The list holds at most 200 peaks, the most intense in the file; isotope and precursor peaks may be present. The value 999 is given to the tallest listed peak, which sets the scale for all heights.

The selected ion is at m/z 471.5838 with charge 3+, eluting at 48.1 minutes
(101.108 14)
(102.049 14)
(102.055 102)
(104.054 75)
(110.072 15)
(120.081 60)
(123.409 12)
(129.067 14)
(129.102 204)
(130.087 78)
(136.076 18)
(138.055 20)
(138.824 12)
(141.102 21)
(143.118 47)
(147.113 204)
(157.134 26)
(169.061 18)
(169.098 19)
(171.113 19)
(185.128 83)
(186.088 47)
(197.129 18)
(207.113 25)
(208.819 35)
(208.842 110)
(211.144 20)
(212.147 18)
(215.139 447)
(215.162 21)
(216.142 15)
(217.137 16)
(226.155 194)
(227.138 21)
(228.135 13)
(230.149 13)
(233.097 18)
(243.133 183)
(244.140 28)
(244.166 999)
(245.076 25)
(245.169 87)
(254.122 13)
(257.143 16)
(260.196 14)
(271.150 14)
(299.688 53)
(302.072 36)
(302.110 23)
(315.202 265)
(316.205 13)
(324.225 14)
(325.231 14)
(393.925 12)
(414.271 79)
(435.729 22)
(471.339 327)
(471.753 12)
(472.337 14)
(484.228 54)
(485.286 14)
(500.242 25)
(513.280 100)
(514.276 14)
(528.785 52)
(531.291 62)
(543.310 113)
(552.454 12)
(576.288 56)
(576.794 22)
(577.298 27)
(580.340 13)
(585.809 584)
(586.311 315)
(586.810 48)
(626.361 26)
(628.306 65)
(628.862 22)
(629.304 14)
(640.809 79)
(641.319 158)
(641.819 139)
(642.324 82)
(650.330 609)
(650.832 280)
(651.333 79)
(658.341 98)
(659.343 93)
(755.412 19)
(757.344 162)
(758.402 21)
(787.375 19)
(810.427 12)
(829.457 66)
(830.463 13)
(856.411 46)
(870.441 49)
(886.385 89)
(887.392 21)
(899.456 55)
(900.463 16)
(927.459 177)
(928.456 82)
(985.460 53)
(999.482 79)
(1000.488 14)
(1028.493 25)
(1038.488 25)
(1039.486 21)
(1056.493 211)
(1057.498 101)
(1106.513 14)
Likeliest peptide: LENRLEDEVAPK, confident, 99%
Modifications: none
Chemical formula: C60H101N17O22
Explained intensity: 66%
Species: Liquorilactobacillus hordei
Precursor neutral mass: 1411.730 Da
Order taken from the database: none
Marked peaks:
immonium K	101.108
immonium E	102.055
y1-H2O+	129.102
y1-NH3+	130.087
int AP-CO	141.102
int VA-CO	143.118
y1+	147.113
int AP	169.098
int VA	171.113
a2+	215.139
a2+ isotope	216.142
y2-H2O+	226.155
y2-NH3+	227.138
b2+	243.133
y2+	244.166
int ED	245.076
y2+ isotope	245.169
b4++	257.143
int NR	271.150
y3+	315.202
y3+ isotope	316.205
y4+	414.271
a4+	485.286
b8++	500.242
b4+	513.280
y9++	528.785
y5+	543.310
b10-H2O++	576.288
b10-H2O++ isotope	576.794
b10-H2O++ 2nd isotope	577.298
y10++	585.809
y10++ isotope	586.311
y10++ 2nd isotope	586.810
b5+	626.361
y6-NH3+	641.319
y6-NH3+ isotope	642.324
y11++	650.330
y11++ isotope	650.832
y11++ 2nd isotope	651.333
y6+	658.341
b6+	755.412
y7+	787.375
b7+	870.441
b8+	999.482
b8+ isotope	1000.488

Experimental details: The sample: organism: Liquorilactobacillus hordei; strain: TMW 1.1822; material: whole culture cells; treatment: none (single culture); time: 10 hour; medium: water kefir medium. Digest: trypsin. MS2 spectra: HCD, acquired on Q Exactive HF.